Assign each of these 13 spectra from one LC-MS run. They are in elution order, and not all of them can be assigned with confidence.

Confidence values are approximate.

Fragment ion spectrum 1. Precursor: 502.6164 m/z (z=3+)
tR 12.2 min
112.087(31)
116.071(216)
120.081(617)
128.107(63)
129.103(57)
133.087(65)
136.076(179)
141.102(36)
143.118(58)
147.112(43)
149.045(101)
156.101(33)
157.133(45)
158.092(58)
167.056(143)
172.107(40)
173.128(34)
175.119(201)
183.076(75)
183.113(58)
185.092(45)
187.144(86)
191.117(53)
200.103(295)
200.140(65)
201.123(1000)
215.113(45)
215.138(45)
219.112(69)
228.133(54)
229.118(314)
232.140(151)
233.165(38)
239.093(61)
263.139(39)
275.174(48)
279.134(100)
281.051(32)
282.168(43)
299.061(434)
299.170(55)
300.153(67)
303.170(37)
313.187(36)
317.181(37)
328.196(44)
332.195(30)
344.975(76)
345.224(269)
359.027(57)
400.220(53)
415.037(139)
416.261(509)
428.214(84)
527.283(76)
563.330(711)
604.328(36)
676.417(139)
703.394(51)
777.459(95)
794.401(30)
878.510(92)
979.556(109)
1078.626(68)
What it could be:
1. DIGQVTNTIFALGR picked at isotope +1: 85%
2. DIANVTNTIFAIGR picked at isotope +1: 10%
Identified fragments (first sequence):
  112.09 Imm-R-17
  120.08 Imm-F
  158.09 y1-17
  175.12 y1
  187.14 internal TI-28
  191.12 internal FA-28
  200.14 internal QV-28
  201.12 a2
  215.11 y2-17
  215.14 internal TI
  219.11 internal FA
  228.13 internal QV
  229.12 b2
  232.14 y2
  282.17 y5^2
  299.17 internal IGQ
  328.20 y3-17
  332.20 internal IFA
  345.22 y3
  416.26 y4
  563.33 y5
  676.42 y6
  777.46 y7

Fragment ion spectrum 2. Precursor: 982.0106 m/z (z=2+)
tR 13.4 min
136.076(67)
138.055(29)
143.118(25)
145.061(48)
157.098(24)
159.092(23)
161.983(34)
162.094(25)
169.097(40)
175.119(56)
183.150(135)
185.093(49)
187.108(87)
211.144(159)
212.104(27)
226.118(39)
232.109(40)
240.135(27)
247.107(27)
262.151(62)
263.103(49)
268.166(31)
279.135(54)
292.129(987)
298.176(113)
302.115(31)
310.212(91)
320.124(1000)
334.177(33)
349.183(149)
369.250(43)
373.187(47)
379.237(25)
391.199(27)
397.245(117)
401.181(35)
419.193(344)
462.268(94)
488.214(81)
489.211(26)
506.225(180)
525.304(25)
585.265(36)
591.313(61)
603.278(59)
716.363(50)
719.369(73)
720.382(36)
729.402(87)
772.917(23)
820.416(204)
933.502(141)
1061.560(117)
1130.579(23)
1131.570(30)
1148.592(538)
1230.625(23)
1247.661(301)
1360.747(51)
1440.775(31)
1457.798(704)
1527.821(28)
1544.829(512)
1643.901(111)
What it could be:
1. (cam)-DFVSPIVSQLTQELSSR: 70%
Identified fragments:
  145.06 a1
  157.10 internal SP-28
  169.10 internal VS-18
  175.12 y1
  183.15 internal PI-28
  185.09 internal SP
  187.11 internal VS
  211.14 internal PI
  262.15 y2
  292.13 a2
  298.18 internal SPI
  302.12 b2-18
  310.21 internal PIV
  320.12 b2
  334.18 internal FVS
  349.18 y3
  391.20 a3
  397.25 internal VSPI
  401.18 b3-18
  419.19 b3
  462.27 y4
  488.21 b4-18
  506.23 b4
  525.30 internal PIVSQ
  585.27 b5-18
  591.31 y5
  603.28 b5
  716.36 b6
  719.37 y6
  729.40 y13^2
  772.92 y14^2
  820.42 y7
  933.50 y8
  1061.56 y9
  1130.58 y10-18
  1131.57 y10-17
  1148.59 y10
  1230.63 y11-17
  1247.66 y11
  1360.75 y12
  1440.78 y13-17
  1457.80 y13
  1544.83 y14
  1643.90 y15

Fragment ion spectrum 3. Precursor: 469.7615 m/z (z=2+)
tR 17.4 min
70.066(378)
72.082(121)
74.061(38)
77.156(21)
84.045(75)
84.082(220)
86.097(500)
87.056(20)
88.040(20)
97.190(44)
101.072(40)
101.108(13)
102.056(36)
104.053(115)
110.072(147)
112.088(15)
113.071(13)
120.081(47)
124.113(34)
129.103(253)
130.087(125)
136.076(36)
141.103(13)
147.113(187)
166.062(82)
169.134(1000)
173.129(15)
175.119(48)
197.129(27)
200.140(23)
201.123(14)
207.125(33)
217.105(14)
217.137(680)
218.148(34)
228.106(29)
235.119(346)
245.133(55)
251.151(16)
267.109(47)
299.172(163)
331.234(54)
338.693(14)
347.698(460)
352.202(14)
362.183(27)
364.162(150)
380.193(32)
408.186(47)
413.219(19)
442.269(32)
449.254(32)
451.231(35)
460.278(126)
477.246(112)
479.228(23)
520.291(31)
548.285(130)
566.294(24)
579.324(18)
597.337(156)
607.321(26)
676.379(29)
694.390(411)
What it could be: unidentified

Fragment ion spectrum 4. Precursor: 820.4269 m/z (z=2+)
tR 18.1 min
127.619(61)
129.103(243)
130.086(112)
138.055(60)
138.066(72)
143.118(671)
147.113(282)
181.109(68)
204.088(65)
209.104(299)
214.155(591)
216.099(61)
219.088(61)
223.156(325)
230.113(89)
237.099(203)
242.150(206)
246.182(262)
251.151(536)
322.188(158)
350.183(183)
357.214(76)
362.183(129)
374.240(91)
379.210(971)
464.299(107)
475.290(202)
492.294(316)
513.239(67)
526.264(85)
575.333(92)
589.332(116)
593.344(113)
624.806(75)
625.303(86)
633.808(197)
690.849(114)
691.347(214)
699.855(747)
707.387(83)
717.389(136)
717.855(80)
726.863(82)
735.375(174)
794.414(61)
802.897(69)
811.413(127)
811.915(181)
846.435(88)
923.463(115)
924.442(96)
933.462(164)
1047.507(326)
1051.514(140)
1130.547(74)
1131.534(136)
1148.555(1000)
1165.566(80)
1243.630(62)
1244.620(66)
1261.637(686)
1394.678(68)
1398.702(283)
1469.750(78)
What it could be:
1. (cam)-LAHLTNSEQNTQVK: 85%
Identified fragments:
  129.10 y1-18
  130.09 y1-17
  143.12 a1
  147.11 y1
  181.11 internal AH-28
  209.10 internal AH
  214.16 a2
  216.10 internal TN
  223.16 internal HL-28
  230.11 internal TQ
  242.15 b2
  246.18 y2
  251.15 internal HL
  322.19 internal AHL
  357.21 y3-17
  374.24 y3
  379.21 b3
  464.30 a4
  475.29 y4
  492.29 b4
  526.26 b9^2
  575.33 b5-18
  589.33 y5
  593.34 b5
  624.81 b11-18^2
  625.30 b11-17^2
  633.81 b11^2
  690.85 y12-18^2
  691.35 y12-17^2
  699.86 y12^2
  707.39 b6
  717.39 y6
  726.86 y13-17^2
  735.38 y13^2
  794.41 b7
  811.41 p-18^2
  811.92 p-17^2
  846.44 y7
  923.46 b8
  933.46 y8
  1047.51 y9
  1051.51 b9
  1130.55 y10-18
  1131.53 y10-17
  1148.56 y10
  1165.57 b10
  1243.63 y11-18
  1244.62 y11-17
  1261.64 y11
  1394.68 b12
  1398.70 y12
  1469.75 y13

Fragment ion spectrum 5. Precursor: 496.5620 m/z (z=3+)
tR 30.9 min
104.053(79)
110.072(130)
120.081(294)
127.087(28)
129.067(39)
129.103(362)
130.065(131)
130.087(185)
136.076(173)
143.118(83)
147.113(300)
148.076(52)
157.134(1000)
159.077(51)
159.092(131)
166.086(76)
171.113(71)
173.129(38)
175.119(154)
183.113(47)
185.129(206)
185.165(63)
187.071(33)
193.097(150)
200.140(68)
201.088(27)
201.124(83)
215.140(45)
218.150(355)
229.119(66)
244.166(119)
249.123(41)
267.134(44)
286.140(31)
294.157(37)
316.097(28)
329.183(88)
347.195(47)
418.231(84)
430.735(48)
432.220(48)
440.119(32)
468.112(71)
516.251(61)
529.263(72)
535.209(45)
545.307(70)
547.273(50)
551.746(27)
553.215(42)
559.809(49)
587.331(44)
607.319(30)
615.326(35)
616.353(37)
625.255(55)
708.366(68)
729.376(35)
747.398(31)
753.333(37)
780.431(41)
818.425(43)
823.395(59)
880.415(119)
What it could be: unidentified

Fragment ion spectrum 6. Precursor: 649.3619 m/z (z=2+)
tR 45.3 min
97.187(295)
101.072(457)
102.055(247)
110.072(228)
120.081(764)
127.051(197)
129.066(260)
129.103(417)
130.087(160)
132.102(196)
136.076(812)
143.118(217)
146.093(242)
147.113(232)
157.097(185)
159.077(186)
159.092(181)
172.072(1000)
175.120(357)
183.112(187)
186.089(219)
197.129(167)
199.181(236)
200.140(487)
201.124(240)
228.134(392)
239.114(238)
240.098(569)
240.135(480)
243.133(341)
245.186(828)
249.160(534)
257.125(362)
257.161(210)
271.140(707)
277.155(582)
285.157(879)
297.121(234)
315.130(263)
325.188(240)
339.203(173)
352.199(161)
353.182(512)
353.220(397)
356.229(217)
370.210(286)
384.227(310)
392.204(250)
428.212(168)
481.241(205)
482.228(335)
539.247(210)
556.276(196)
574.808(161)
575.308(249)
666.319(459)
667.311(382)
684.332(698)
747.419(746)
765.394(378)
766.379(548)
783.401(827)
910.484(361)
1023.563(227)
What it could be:
1. QQLEGQVVGNLL: 99%
Identified fragments:
  101.07 a1
  102.06 Imm-E
  132.10 y1
  239.11 b2-18
  240.10 b2-17
  245.19 y2
  257.13 b2
  271.14 internal VGN
  285.16 internal GQV
  297.12 internal EGQ-18
  315.13 internal EGQ
  352.20 b3-18
  353.18 b3-17
  370.21 b3
  384.23 internal GQVV
  428.21 internal QLEG
  481.24 b4-18
  482.23 b4-17
  539.25 b5-17
  556.28 b5
  666.32 b6-18
  667.31 b6-17
  684.33 b6
  765.39 b7-18
  766.38 b7-17
  783.40 b7

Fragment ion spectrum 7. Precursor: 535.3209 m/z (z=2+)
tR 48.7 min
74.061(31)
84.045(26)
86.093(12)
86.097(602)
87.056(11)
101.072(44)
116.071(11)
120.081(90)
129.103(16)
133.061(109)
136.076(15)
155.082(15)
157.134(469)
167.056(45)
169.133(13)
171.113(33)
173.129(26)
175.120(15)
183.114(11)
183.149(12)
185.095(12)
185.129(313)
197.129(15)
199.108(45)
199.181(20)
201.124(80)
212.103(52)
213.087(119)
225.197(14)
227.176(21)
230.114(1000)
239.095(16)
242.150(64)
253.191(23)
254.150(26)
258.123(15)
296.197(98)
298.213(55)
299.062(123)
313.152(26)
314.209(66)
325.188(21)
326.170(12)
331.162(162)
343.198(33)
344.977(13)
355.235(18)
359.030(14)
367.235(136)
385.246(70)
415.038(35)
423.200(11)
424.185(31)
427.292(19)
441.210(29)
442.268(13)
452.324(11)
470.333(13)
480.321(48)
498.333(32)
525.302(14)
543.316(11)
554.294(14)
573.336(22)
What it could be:
1. AILSLLQTPN: 99%
Identified fragments:
  74.06 Imm-T
  84.05 Imm-Q-17
  86.10 Imm-L/I
  87.06 Imm-N
  101.07 Imm-Q
  133.06 y1
  157.13 a2
  171.11 internal TP-28
  173.13 internal LS-28
  183.11 internal LS-18
  185.13 b2
  199.11 internal TP
  199.18 internal IL-28
  201.12 internal LS
  212.10 y2-18
  213.09 y2-17
  227.18 internal IL
  230.11 y2
  242.15 internal LQ
  296.20 internal ILS-18
  298.21 b3
  313.15 y3-18
  314.21 internal ILS
  325.19 internal LQT-18
  331.16 y3
  343.20 internal LQT
  355.24 internal LLQ
  367.24 b4-18
  385.25 b4
  427.29 internal ILSL
  441.21 y4-18
  442.27 internal SLLQ
  470.33 a5
  480.32 b5-18
  498.33 b5
  554.29 y5-18

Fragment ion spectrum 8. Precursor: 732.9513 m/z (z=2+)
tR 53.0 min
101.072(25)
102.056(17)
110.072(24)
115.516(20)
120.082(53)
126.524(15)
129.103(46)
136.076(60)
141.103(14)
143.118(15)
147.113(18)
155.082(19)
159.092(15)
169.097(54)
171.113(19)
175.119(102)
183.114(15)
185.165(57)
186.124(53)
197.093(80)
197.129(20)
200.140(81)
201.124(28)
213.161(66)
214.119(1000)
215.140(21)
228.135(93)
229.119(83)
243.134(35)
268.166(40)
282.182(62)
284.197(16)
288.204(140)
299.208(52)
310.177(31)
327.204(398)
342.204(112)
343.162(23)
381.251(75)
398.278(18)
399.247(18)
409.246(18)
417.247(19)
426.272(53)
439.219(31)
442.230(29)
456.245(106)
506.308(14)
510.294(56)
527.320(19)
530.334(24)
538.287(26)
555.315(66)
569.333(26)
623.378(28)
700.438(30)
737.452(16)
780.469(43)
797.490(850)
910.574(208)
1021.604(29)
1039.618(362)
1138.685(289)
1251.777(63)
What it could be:
1. VNIVEIPGILE(me)VR: 70%
2. VNIVEIPGILEVR(me): 10%
Identified fragments (first sequence):
  102.06 Imm-E
  143.12 internal GI-28
  155.08 internal PG
  171.11 internal GI
  175.12 y1
  185.17 internal IV-28
  186.12 a2
  197.09 b2-17
  200.14 internal NI-28
  201.12 internal VE-28
  213.16 internal IV
  214.12 b2
  215.14 internal EI-28
  228.14 internal NI
  229.12 internal VE
  243.13 internal EI
  268.17 internal IPG
  284.20 internal GIL
  299.21 a3
  310.18 b3-17
  327.20 b3
  342.20 internal IVE
  381.25 internal IPGI
  398.28 a4
  399.25 y7^2
  409.25 b4-17
  417.25 y3
  426.27 b4
  456.25 internal NIVE
  527.32 a5
  530.33 y4
  538.29 b5-17
  555.32 b5
  623.38 internal PGILE(me)V
  700.44 y6
  780.47 y7-17
  797.49 y7
  910.57 y8
  1021.60 y9-18
  1039.62 y9
  1138.69 y10
  1251.78 y11

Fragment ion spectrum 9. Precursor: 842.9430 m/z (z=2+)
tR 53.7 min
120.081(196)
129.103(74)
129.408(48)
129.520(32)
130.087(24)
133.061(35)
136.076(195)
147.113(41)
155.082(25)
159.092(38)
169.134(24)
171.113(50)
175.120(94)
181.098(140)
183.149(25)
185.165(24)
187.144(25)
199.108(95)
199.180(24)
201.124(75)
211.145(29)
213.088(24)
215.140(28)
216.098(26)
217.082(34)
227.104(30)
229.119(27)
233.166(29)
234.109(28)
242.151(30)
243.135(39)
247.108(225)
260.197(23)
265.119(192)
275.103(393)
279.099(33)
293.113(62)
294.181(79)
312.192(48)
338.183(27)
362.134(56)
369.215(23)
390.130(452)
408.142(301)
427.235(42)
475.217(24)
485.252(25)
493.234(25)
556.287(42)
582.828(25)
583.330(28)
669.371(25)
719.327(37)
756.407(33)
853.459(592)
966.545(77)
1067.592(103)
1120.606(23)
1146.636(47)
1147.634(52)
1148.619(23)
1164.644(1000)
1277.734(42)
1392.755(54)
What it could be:
1. EYDLPTLP(ox)ALAFYR: 50%
Identified fragments:
  120.08 Imm-F
  136.08 Imm-Y
  171.11 internal PT-28
  175.12 y1
  181.10 internal PT-18
  183.15 internal LP-28
  187.14 internal TL-28
  199.11 internal PT
  201.12 internal DL-28
  211.15 internal LP
  215.14 internal TL
  229.12 internal DL
  265.12 a2
  275.10 b2-18
  279.10 internal YD
  293.11 b2
  294.18 internal LPT-18
  312.19 internal LPT
  338.18 y2
  369.22 internal P(ox)ALA
  390.13 b3-18
  408.14 b3
  427.24 y7^2
  485.25 y3
  556.29 y4
  582.83 y10^2
  583.33 y10^2 iso1
  669.37 y5
  719.33 b6
  853.46 y7
  966.55 y8
  1067.59 y9
  1146.64 y10-18
  1147.63 y10-18 iso1
  1164.64 y10
  1277.73 y11
  1392.76 y12

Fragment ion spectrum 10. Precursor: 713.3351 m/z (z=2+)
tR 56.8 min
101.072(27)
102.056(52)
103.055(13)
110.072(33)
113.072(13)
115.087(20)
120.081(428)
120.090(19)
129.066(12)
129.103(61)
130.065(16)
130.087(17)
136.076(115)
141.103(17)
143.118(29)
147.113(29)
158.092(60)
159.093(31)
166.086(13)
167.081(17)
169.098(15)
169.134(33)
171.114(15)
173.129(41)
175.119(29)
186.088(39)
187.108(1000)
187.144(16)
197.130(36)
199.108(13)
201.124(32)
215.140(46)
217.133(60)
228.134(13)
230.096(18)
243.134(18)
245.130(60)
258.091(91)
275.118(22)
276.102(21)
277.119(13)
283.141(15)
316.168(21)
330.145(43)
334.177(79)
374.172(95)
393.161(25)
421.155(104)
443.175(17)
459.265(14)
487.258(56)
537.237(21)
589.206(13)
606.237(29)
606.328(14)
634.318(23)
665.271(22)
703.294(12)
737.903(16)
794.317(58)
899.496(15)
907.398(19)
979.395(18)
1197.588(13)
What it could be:
1. NAPC(cam)YPFEIFPA: 99%
Identified fragments:
  102.06 Imm-E
  120.08 Imm-F
  136.08 Imm-Y
  158.09 a2
  169.10 y2-18
  186.09 b2
  187.11 y2
  215.14 internal EI-28
  217.13 internal PF-28
  230.10 internal PC(cam)-28
  243.13 internal EI
  245.13 internal PF
  258.09 internal PC(cam)
  277.12 internal FE
  283.14 b3
  316.17 y3-18
  334.18 y3
  374.17 internal PFE
  421.16 internal PC(cam)Y
  443.18 b4
  487.26 internal PFEI
  537.24 internal YPFE
  589.21 b5-17
  606.24 b5
  703.29 b6
  794.32 internal PC(cam)YPFE
  979.40 b8

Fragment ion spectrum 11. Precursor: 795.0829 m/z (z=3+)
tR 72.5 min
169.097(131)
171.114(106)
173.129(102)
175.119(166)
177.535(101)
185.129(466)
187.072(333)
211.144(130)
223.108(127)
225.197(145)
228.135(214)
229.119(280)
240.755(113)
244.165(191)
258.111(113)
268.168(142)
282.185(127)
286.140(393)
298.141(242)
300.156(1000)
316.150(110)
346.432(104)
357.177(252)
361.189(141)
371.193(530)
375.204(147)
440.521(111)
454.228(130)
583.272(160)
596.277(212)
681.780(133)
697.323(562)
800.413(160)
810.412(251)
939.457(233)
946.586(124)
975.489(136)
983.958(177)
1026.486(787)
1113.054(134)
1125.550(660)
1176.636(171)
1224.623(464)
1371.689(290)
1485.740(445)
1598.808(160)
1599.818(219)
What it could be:
1. AIDAVESVINFVVSEITGGD(-h2o)HTK: 65%
2. AIDAVESVINFVVSEITGGDHT(-h2o)K: 15%
Identified fragments (first sequence):
  171.11 internal AV
  185.13 b2
  187.07 internal DA
  228.14 internal IN
  229.12 internal ID
  286.14 internal DAV
  298.14 internal VES-18
  300.16 b3
  316.15 internal VES
  361.19 internal NFV
  371.19 b4
  375.20 internal INF
  596.28 y6
  697.32 y7
  810.41 y8
  939.46 y9
  1026.49 y10
  1125.55 y11
  1224.62 y12
  1371.69 y13
  1485.74 y14
  1598.81 y15
  1599.82 y15 iso1

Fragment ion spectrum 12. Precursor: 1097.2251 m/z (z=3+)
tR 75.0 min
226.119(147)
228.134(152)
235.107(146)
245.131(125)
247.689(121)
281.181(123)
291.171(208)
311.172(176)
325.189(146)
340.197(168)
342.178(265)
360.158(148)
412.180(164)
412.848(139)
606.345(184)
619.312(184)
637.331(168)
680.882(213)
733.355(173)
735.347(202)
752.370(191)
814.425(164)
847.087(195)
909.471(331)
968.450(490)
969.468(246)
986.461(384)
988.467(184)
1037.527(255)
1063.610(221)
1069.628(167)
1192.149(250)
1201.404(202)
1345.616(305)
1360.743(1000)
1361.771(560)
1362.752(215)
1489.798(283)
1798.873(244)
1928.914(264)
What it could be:
1. HLDSIADSFPFDINNLEPLIQTAMTTLGSK picked at isotope +1: 80%
Identified fragments:
  228.13 internal IN
  235.11 internal SF
  245.13 internal FP
  291.17 y3
  342.18 internal INN
  360.16 internal PFD
  606.35 y6
  619.31 b6-18
  637.33 b6
  680.88 y13^2
  752.37 b7
  909.47 y9
  968.45 b9-18
  986.46 b9
  1037.53 y10
  1345.62 b12
  1360.74 y13
  1489.80 y14
  1928.91 b17

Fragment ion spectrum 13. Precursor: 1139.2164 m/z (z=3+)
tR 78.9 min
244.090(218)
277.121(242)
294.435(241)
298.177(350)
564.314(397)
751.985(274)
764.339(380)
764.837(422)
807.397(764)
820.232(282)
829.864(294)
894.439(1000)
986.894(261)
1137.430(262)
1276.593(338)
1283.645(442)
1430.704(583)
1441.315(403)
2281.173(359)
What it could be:
1. LINLHDAFEDDDEMVLIFEFLSGGELFER picked at isotope +2: 85%
Identified fragments:
  277.12 internal FE
  564.31 y4
  764.34 b13^2
  764.84 b13^2 iso1
  807.40 y7
  829.86 b14^2
  894.44 y8
  1283.65 y11
  1430.70 y12

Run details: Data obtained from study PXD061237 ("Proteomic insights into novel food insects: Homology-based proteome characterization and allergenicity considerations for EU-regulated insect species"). Conditions of this sample: material: dried whole insect powder. The protease here was trypsin. Source instrument: Q Exactive HF.